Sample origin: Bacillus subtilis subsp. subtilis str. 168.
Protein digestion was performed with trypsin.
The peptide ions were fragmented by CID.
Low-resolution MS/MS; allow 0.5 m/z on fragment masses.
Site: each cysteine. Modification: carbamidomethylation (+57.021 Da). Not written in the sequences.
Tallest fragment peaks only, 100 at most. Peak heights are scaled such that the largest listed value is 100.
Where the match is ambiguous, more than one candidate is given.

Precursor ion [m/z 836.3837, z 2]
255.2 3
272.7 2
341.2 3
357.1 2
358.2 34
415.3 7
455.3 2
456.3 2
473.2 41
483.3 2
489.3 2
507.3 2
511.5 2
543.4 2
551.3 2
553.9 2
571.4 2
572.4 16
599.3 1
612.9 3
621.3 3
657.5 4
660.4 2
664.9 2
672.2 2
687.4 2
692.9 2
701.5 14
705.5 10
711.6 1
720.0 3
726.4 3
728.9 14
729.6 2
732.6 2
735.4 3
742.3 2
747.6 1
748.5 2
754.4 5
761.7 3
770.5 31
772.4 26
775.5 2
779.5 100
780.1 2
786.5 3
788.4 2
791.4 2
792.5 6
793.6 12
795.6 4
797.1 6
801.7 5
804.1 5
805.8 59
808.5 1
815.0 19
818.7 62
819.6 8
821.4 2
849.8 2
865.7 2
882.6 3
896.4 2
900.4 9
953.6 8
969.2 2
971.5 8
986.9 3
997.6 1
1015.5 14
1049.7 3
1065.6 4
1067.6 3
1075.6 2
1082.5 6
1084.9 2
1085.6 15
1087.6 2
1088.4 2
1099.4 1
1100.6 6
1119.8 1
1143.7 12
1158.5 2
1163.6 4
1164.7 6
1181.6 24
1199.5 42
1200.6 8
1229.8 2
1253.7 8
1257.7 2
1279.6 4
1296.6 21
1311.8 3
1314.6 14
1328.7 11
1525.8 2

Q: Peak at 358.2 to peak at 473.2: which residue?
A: gap=115.0; residue=aspartate (D); residue mass=115.0

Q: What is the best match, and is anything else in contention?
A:
1. (+43.01)-ATGAGQQDQAEVDPNK (prob. 90%)

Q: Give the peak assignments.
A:
* 255.2 = b3-18
* 341.2 = y3-17
* 358.2 = y3
* 456.3 = y4-17
* 473.2 = y4
* 572.4 = y5
* 701.5 = y6
* 728.9 = y14^2
* 770.5 = y15-18^2
* 772.4 = y7 or b8
* 779.5 = y15^2
* 900.4 = b9 or y8
* 971.5 = b10
* 1015.5 = y9
* 1082.5 = b11-18
* 1100.6 = b11
* 1143.7 = y10
* 1181.6 = b12-18
* 1199.5 = b12
* 1200.6 = b12 13C
* 1253.7 = y11-18
* 1296.6 = b13-18
* 1314.6 = b13
* 1328.7 = y12
* 1525.8 = b15

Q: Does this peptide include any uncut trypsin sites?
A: Zero missed sites.

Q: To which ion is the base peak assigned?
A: mz=779.5; ion=y15^2; description=the last 15 residues (TGAGQQDQAEVDPNK), charge 2+